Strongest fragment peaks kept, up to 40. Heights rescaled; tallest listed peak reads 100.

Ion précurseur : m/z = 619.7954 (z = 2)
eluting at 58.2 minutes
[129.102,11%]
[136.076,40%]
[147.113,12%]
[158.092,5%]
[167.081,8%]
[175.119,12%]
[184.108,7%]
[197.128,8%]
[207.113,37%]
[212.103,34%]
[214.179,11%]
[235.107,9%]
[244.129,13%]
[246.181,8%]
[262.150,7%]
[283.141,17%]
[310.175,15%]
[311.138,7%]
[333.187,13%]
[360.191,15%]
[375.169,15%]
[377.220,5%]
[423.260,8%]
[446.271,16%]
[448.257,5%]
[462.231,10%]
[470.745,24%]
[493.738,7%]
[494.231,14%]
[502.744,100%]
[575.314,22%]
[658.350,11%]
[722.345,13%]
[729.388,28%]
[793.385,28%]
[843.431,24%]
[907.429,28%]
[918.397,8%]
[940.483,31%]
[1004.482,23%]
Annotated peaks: {"175.12": "y1 +R", "262.15": "y2 +S", "333.19": "y3 +A", "446.27": "y4 +L", "575.31": "y5 +E", "722.35": "y6 +M[Oxidation]", "793.39": "y7 +A", "907.43": "y8 +N", "1004.48": "y9 +P", "502.74": "y9^2", "235.11": "b2 +YA", "158.09": "y1-NH3", "658.35": "y6-CH4SO", "729.39": "y7-CH4SO", "843.43": "y8-CH4SO", "940.48": "y9-CH4SO", "470.75": "y9-CH4SO^2", "493.74": "y9-H2O^2", "494.23": "y9-NH3^2", "207.11": "a2", "184.11": "int(PN-CO)", "212.10": "int(PN)", "283.14": "int(APN)", "136.08": "Y immonium"}
Best candidate: YAPNAM[Oxidation]ELASR (99%)
Modifications: oxidation on M6; Monoisotopic mass: 1237.5761 Da; Precursor mass error: +0.1 ppm; Backbone bonds with an ion: 9 of 10; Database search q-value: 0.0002

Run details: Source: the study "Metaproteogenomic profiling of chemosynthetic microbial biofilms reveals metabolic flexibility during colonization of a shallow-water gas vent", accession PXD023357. The proteins underwent trypsin digestion.